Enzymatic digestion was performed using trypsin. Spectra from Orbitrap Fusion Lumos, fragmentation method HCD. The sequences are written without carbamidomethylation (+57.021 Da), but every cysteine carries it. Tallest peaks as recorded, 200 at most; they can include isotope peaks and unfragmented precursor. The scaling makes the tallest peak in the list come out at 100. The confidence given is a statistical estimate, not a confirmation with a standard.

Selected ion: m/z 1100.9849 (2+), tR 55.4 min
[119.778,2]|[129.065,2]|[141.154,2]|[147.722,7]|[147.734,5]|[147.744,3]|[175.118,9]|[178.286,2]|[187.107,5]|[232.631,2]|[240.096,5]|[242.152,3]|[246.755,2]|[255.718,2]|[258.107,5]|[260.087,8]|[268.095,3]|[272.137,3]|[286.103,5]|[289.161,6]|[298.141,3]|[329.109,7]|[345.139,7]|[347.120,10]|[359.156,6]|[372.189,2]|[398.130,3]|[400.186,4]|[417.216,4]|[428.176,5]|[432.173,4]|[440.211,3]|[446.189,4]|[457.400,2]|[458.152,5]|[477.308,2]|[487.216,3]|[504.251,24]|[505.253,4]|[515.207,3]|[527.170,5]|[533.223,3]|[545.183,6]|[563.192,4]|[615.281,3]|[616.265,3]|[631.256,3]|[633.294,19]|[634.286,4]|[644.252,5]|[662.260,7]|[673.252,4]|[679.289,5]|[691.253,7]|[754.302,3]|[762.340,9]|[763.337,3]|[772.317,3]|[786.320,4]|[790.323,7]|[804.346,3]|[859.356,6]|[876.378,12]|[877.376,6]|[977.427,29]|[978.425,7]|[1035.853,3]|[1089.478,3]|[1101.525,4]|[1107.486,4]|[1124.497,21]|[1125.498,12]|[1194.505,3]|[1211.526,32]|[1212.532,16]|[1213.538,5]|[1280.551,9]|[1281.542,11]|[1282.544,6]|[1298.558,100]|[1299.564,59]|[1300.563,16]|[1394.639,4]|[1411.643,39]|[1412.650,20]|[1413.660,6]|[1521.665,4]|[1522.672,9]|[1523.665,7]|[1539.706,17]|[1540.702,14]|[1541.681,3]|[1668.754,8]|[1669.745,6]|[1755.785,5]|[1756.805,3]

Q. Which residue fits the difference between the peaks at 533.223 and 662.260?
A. The difference is 129.037, which corresponds to glutamate (E), residue mass 129.043.

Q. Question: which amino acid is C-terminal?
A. R, arginine.

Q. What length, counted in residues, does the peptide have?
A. 20 residues long.

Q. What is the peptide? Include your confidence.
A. VSGDSSEQISSFTNEESQNR
Confidence: 0.99

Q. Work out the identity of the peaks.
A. 175.12 = y(1); 289.16 = y(2); 417.22 = y(3); 504.25 = y(4); 633.29 = y(5); 762.34 = y(6); 876.38 = y(7); 977.43 = y(8); 1124.50 = y(9); 1211.53 = y(10); 1298.56 = y(11); 1411.64 = y(12); 1539.71 = y(13); 1668.75 = y(14); 1755.79 = y(15); 187.11 = b(2); 359.16 = b(4); 446.19 = b(5); 533.22 = b(6); 662.26 = b(7); 790.32 = b(8); 272.14 = y(2)-NH3; 615.28 = y(5)-H2O; 616.27 = y(5)-NH3; 859.36 = y(7)-NH3; 1194.51 = y(10)-NH3; 1280.55 = y(11)-H2O; 1281.54 = y(11)-NH3; 1522.67 = y(13)-NH3; 428.18 = b(5)-H2O; 515.21 = b(6)-H2O; 644.25 = b(7)-H2O; 772.32 = b(8)-H2O; 240.10 = int(EQ-H2O); 242.15 = int(QI); 258.11 = int(EQ); 260.09 = int(SGD); 345.14 = int(SEQ); 347.12 = int(SGDS); 432.17 = int(SSEQ); 505.25 = y(4) iso1; 763.34 = y(6) iso1; 877.38 = y(7) iso1; 978.43 = y(8) iso1; 1125.50 = y(9) iso1; 1212.53 = y(10) iso1; 1213.54 = y(10) iso2; 1282.54 = y(11)-NH3 iso1; 1299.56 = y(11) iso1; 1300.56 = y(11) iso2; 1412.65 = y(12) iso1; 1413.66 = y(12) iso2; 1523.67 = y(13)-NH3 iso1; 1540.70 = y(13) iso1; 1669.75 = y(14) iso1

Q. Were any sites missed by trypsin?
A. Missed cleavages: none.